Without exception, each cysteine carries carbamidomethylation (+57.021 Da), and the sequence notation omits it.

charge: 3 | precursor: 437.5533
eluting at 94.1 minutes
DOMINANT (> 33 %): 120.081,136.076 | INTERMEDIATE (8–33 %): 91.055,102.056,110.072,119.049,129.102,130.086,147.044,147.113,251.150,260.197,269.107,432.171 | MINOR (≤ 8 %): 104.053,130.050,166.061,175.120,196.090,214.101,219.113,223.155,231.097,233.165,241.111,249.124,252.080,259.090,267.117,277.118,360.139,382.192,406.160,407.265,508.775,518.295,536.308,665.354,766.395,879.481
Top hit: YMHLTEEFLK (confident)
Modifications: none | Calculated mass: 1309.6377 Da | Matched intensity: 83% | Bond coverage: 8 of 9 | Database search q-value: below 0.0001 | Protein: chalcone synthase (CHS13, I1N828) | Observed mass: 1309.638 Da
Fragment annotation: 102.06 [Imm-E] | 104.05 [Imm-M] | 110.07 [Imm-H] | 120.08 [Imm-F] | 129.10 [y1-H2O] | 130.09 [y1-NH3] | 136.08 [Imm-Y] | 147.11 [y1] | 223.16 [internal-HL-CO] | 231.10 [internal-TE] | 241.11 [internal-MH-CO] | 249.12 [internal-EF-CO] | 251.15 [internal-HL] | 260.20 [y2] | 267.12 [a2] | 269.11 [internal-MH] | 277.12 [internal-EF] | 360.14 [internal-TEE] | 382.19 [internal-MHL] | 406.16 [internal-EEF] | 407.27 [y3] | 432.17 [b3] | 508.78 [y8++] | 518.30 [y4-H2O] | 536.31 [y4] | 665.35 [y5] | 766.40 [y6] | 879.48 [y7]

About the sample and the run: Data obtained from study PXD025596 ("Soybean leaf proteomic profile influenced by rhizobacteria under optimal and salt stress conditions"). Biological source: Glycine max. Conditions of this sample: material: leaf; setting: growth chamber, vermiculite; time: 28 days after planting. Digestion was done with trypsin. The spectra were recorded on Q Exactive HF.